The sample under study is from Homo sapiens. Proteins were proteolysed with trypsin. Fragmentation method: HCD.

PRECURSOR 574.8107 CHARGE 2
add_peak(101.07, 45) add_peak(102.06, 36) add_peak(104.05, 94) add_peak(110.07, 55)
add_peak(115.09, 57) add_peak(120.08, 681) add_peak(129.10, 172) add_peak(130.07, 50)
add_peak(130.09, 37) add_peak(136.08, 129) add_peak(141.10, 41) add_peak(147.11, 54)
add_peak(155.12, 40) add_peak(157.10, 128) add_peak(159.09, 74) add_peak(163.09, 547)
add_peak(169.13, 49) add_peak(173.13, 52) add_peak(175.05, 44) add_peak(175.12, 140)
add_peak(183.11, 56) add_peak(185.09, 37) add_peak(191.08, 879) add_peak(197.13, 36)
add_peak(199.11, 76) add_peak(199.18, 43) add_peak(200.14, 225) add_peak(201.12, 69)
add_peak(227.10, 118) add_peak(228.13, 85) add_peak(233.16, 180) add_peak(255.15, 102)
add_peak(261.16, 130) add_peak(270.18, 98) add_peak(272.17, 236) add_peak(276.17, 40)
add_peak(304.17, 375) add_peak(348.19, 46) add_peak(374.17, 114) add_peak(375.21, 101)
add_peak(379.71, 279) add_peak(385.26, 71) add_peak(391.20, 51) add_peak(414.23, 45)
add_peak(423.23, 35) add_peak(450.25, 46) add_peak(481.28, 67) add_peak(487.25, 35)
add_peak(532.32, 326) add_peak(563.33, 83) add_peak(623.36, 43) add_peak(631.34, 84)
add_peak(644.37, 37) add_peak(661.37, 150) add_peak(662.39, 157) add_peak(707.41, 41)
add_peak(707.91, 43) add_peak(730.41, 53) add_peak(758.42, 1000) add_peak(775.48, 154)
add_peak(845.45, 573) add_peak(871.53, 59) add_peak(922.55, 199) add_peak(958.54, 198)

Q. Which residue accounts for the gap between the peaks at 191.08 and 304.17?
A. The match is leucine or isoleucine (L/I): gap 113.09, residue mass 113.08.

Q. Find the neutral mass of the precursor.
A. Subtract 1.00728 from the m/z and multiply the result by 2: 1147.607 Da.

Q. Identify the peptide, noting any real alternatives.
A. [Carbamyl]-FLSPEFIPR - confident

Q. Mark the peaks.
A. 758.42 (y6), 191.08 (b1), 120.08 (immonium F), 845.45 (y7), 163.09 (a1), 304.17 (b2), 532.32 (y4), 379.71 (y6^2), 272.17 (y2), 958.54 (y8), 233.16 (internal FI-CO), 661.37 (y5), 175.12 (y1), 261.16 (internal FI), 157.10 (internal SP-CO), 227.10 (internal PE), 374.17 (internal PEF), 255.15 (y2-NH3), 199.11 (internal PE-CO), 385.26 (y3), 201.12 (internal LS), 183.11 (internal LS-H2O), 173.13 (internal LS-CO), 391.20 (b3), 414.23 (y7-H2O^2), 276.17 (a2), 185.09 (internal SP), 102.06 (immonium E), 487.25 (internal PEFI), 423.23 (y7^2)

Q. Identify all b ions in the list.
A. b1, b2 and b3.

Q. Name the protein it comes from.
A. Large ribosomal subunit protein bL19m (MRPL19, P49406), residues 75 to 83.

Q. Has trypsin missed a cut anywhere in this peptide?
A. Count: 0.

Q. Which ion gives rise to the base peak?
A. m/z 758.42: y6, the last 6 residues (PEFIPR), charge 1+.